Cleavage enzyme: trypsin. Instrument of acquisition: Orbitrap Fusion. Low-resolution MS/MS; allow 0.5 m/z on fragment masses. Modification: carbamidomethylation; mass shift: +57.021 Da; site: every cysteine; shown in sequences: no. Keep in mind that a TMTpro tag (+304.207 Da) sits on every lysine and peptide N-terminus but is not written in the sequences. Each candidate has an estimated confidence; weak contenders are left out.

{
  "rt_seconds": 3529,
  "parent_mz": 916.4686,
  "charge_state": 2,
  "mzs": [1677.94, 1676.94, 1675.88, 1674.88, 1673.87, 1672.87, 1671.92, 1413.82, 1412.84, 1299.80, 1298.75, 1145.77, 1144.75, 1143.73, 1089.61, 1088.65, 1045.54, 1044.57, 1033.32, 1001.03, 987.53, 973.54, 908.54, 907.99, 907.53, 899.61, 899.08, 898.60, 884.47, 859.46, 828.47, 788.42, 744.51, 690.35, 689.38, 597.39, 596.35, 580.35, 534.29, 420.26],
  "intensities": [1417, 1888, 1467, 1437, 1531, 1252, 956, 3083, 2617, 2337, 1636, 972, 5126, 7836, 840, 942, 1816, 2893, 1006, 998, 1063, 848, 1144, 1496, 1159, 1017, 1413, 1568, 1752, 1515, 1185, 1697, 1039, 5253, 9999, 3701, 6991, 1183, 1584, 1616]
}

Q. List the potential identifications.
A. {"DNPLTQAVPECQR": "99%"}

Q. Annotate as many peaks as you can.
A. 420.26: b1; 534.29: b2; 689.38: y5; 690.35: y5 iso1; 744.51: b4; 788.42: y6; 828.47: b5-NH3; 859.46: y7; 907.53: parent-H2O++; 973.54: b6; 987.53: y8; 1044.57: b7; 1045.54: b7 iso1; 1088.65: y9; 1143.73: b8; 1144.75: b8 iso1; 1298.75: y11; 1412.84: y12